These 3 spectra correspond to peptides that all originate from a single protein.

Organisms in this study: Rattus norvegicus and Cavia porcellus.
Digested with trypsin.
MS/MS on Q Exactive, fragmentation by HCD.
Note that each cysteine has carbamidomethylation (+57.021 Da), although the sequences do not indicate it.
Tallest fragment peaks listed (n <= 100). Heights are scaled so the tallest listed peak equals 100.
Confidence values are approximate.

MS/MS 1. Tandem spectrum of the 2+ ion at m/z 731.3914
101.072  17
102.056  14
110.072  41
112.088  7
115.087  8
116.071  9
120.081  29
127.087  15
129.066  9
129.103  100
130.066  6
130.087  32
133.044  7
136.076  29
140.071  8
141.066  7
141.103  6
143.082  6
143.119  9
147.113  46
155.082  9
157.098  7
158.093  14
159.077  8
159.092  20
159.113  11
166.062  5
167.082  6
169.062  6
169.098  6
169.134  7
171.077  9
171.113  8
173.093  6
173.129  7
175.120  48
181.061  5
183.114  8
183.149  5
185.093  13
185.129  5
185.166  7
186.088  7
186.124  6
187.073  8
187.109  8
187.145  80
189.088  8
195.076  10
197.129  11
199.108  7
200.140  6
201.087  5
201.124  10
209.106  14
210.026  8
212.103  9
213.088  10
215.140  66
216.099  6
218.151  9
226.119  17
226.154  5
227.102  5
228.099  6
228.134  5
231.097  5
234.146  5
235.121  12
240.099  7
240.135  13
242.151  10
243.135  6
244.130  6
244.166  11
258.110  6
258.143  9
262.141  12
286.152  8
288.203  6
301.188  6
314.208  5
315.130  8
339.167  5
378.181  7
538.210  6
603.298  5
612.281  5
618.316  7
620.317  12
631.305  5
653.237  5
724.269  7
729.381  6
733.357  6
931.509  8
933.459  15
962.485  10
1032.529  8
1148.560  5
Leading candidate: TLVWSEKEQVDK - secure, 99%
Assignments:
101.072 imm(Q)
102.056 imm(E)
129.103 y1-H2O
130.087 y1-NH3
147.113 y1
159.092 imm(W)
187.145 a2
197.129 b2-H2O
215.140 b2
244.130 y2-H2O
262.141 y2
314.208 b3
618.316 y5
729.381 y6-NH3
962.485 y8
1148.560 y9

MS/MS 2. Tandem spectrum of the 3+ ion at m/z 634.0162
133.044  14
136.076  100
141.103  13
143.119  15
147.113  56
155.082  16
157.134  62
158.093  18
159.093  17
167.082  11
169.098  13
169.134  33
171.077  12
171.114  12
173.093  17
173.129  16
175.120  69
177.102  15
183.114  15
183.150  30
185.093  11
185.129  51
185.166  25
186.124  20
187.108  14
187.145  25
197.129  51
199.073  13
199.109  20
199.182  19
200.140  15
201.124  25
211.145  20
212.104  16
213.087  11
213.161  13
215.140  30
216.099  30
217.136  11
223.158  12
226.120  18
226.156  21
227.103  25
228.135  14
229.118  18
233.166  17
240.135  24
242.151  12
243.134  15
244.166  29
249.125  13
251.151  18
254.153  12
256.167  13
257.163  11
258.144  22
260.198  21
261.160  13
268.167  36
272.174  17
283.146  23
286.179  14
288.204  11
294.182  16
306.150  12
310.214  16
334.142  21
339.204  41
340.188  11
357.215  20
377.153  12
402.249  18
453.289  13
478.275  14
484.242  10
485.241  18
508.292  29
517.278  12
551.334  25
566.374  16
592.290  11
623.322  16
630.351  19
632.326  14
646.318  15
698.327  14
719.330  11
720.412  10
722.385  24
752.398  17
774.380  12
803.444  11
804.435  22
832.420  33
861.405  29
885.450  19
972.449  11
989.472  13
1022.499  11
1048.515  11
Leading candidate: ALTGVAALTIQSQEDNLR - secure, 99%
Assignments:
157.134 a2
158.093 y1-NH3
175.120 y1
185.129 b2
268.167 b3-H2O
286.179 b3
288.204 y2
402.249 y3
517.278 y4
646.318 y5
774.380 y6
861.405 y7
972.449 y8-NH3
989.472 y8

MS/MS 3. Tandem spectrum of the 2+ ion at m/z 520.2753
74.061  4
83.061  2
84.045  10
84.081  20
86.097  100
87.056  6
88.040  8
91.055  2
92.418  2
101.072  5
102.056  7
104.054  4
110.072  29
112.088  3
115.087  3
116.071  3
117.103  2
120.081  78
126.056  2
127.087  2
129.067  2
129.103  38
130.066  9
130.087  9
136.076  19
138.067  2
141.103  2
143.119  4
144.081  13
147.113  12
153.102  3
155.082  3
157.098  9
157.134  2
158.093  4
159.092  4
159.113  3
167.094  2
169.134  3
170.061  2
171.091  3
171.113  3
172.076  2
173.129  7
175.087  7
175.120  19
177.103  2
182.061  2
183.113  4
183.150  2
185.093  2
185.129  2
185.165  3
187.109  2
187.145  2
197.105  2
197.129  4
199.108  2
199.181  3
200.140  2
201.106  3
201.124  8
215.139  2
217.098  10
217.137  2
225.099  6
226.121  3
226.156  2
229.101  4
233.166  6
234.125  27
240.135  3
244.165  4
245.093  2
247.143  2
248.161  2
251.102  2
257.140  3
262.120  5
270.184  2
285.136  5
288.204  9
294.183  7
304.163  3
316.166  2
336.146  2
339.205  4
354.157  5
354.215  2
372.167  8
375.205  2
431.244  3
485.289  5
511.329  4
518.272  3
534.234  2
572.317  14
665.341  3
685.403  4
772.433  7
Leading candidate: NFLFSHFK - secure, 99%
Assignments:
84.081 imm(K-NH3)
86.097 imm(L/I)
87.056 a1
110.072 imm(H)
120.081 imm(F)
129.103 y1-H2O
130.087 y1-NH3
147.113 y1
197.105 int. SH-CO
225.099 int. SH
234.125 a2
245.093 b2-NH3
257.140 int. HF-CO
262.120 b2
285.136 int. HF
294.183 y2
354.157 int. FSH-H2O
372.167 int. FSH
375.205 b3
431.244 y3
518.272 y4
665.341 y5

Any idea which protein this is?
Leukotriene A-4 hydrolase (LTA4H, P19602, Cavia porcellus).

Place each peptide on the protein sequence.
ALTGVAALTIQSQEDNLR (34-51), TLVWSEKEQVDK (219-230), NFLFSHFK (427-434).

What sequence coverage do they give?
The covered part amounts to 38 of 611 residues (6%).